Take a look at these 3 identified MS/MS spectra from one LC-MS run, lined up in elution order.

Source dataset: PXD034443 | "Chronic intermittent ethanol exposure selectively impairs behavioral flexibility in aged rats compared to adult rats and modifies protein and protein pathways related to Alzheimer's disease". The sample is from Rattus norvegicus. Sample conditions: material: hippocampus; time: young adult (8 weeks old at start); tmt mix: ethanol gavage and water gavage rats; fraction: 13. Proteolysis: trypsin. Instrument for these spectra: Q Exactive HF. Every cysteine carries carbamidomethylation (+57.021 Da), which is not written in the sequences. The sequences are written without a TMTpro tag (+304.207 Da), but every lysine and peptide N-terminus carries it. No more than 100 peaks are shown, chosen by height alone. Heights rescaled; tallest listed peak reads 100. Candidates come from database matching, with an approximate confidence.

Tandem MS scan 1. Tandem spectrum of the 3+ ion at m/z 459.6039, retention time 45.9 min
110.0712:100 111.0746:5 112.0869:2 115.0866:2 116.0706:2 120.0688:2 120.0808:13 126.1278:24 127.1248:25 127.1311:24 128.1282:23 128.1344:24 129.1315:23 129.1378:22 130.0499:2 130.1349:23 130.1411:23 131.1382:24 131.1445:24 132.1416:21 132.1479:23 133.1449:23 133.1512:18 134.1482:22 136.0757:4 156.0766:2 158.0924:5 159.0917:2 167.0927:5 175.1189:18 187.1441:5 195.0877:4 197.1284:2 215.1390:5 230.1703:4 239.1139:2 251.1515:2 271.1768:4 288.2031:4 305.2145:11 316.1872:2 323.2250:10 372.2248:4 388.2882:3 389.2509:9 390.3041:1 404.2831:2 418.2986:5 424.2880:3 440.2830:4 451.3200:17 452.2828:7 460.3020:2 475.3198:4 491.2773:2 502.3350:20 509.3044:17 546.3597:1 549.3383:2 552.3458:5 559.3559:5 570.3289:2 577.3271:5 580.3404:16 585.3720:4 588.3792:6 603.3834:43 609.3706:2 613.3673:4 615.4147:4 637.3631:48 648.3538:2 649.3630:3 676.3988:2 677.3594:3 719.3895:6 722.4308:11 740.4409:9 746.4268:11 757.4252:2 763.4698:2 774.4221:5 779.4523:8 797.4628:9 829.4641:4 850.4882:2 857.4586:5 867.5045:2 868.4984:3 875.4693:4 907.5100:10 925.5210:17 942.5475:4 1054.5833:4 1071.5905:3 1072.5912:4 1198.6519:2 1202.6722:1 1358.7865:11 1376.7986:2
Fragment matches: y1 +R at 175.1189, y2 +L at 288.2031, y3 +T at 389.2509, y4 +L at 502.3350, y5 +T at 603.3834, y6 +H at 740.4409, y7 +G at 797.4628, y8 +A at 868.4984, y9 +G at 925.5210, b1 +F at 452.2828, b2 +G at 509.3044, b3 +A at 580.3404, b4 +G at 637.3631, b5 +H at 774.4221, b6 +T at 875.4693, y1-NH3 at 158.0924, y2-NH3 at 271.1768, y3-NH3 at 372.2248, y5-H2O at 585.3720, y6-H2O at 722.4308, y7-H2O at 779.4523, y8-H2O at 850.4882, y9-H2O at 907.5100, b6-H2O at 857.4586, b8-H2O at 1071.5905, a1 at 424.2880, a3 at 552.3458, a4 at 609.3706, a5 at 746.4268, p at 1376.7986, internal-GH-CO at 167.0927, internal-TL-CO at 187.1441, internal-GH at 195.0877, internal-TL-H2O at 197.1284, internal-TL at 215.1390, internal-HT at 239.1139, internal-TLT at 316.1872, imm H at 110.0712, imm R-NH3 at 112.0869, imm F at 120.0808, cleaved tag at 305.2145, tag reporter at 126.1278, tag reporter at 127.1248, tag reporter at 127.1311, tag reporter at 128.1282, tag reporter at 128.1344, tag reporter at 129.1315, tag reporter at 129.1378, tag reporter at 130.1349, tag reporter at 130.1411, tag reporter at 131.1382, tag reporter at 131.1445, tag reporter at 132.1416, tag reporter at 132.1479, tag reporter at 133.1449, tag reporter at 133.1512, tag reporter at 134.1482, imm H M+1 at 111.0746, b8-H2O M+1 at 1072.5912
Top candidate: FGAGHTLTLR [99%]
Cleavages seen: 9 of 9
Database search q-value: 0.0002
Protein's organism: Rattus norvegicus
Residues whose order the peaks leave open: none

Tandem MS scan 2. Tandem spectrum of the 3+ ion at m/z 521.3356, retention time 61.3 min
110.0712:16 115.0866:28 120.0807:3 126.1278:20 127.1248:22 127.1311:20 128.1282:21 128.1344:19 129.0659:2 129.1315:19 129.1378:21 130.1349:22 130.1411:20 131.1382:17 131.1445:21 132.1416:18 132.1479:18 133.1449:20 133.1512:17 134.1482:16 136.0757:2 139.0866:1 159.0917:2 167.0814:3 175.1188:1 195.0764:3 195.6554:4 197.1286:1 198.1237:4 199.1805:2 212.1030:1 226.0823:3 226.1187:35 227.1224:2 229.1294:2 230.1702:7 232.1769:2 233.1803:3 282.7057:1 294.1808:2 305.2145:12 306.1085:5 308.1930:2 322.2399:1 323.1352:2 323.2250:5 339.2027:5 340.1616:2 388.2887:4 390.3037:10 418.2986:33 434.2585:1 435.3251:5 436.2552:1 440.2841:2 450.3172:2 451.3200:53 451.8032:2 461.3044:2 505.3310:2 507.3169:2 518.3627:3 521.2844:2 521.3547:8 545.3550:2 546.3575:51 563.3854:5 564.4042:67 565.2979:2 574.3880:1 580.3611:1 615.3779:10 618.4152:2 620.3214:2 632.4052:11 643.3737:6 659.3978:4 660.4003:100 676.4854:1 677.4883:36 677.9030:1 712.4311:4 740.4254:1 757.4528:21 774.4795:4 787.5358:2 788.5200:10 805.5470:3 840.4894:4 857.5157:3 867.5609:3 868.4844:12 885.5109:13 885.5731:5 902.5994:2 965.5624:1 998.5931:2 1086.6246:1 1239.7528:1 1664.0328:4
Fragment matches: y1 +K at 451.3200, y2 +L at 564.4042, y2²⁺ at 282.7057, y3 +I at 677.4883, y4 +Q at 805.5470, y5 +P at 902.5994, y5²⁺ at 451.8032, b1 +I at 418.2986, b2 +Q at 546.3575, b3 +N at 660.4003, b4 +P at 757.4528, b5 +Q at 885.5109, b6 +I at 998.5931, y4-H2O at 787.5358, y4-NH3 at 788.5200, y5-NH3 at 885.5731, b3-NH3 at 643.3737, b4-NH3 at 740.4254, b5-NH3 at 868.4844, a1 at 390.3037, a2 at 518.3627, a3 at 632.4052, a5 at 857.5157, internal-PQ-CO at 198.1237, internal-NP at 212.1030, internal-PQ at 226.1187, internal-PQI at 339.2027, internal-QNP at 340.1616, cleaved tag at 305.2145, tag reporter at 126.1278, tag reporter at 127.1248, tag reporter at 127.1311, tag reporter at 128.1282, tag reporter at 128.1344, tag reporter at 129.1315, tag reporter at 129.1378, tag reporter at 130.1349, tag reporter at 130.1411, tag reporter at 131.1382, tag reporter at 131.1445, tag reporter at 132.1416, tag reporter at 132.1479, tag reporter at 133.1449, tag reporter at 133.1512, tag reporter at 134.1482, internal-PQ M+1 at 227.1224
Top candidate: IQNPQILK [99%]
Cleavages seen: 7 of 7
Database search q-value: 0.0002
Protein's organism: Rattus norvegicus
Residues whose order the peaks leave open: none

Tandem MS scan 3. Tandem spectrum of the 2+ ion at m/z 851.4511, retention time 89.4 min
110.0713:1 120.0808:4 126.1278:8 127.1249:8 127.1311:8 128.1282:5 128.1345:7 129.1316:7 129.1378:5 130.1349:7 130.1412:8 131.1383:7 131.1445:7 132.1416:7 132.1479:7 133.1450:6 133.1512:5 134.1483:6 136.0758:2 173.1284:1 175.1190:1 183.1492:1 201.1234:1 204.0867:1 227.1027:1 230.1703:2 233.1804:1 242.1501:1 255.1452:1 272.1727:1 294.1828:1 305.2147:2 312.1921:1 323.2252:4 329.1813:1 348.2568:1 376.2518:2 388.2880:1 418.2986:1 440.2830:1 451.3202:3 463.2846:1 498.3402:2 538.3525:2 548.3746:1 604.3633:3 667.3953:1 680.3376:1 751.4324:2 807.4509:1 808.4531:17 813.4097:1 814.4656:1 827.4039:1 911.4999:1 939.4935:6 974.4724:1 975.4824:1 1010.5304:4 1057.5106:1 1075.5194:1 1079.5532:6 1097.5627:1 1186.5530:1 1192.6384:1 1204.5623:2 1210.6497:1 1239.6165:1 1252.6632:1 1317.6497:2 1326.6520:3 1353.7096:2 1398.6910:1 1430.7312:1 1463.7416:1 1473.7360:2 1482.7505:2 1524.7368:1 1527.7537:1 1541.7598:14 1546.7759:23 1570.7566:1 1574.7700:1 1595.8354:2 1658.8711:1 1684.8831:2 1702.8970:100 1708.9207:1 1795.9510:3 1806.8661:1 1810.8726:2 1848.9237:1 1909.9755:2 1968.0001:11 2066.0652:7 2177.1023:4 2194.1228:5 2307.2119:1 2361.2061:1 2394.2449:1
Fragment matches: y1 +R at 175.1190, y2 +P at 272.1727, y4 +LL at 498.3402, y10 at 1239.6165, y11 +S at 1326.6520, b1 +A at 376.2518, b2 +S at 463.2846, b4 +CG at 680.3376, b5 +F at 827.4039, b6 +F at 974.4724, b7 +T at 1075.5194, b8 +E at 1204.5623, b9 +L at 1317.6497, b10 +L at 1430.7312, y2-NH3 at 255.1452, b7-H2O at 1057.5106, b8-H2O at 1186.5530, a1 at 348.2568, imm F at 120.0808, cleaved tag at 305.2147, tag reporter at 126.1278, tag reporter at 127.1249, tag reporter at 127.1311, tag reporter at 128.1282, tag reporter at 128.1345, tag reporter at 129.1316, tag reporter at 129.1378, tag reporter at 130.1349, tag reporter at 130.1412, tag reporter at 131.1383, tag reporter at 131.1445, tag reporter at 132.1416, tag reporter at 132.1479, tag reporter at 133.1450, tag reporter at 133.1512, tag reporter at 134.1483, b6 M+1 at 975.4824
Top candidate: ASCGFFTELLPR [90%]
Cleavages seen: 10 of 11
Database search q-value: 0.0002
Protein's organism: Rattus norvegicus
Residues whose order the peaks leave open: C3-G4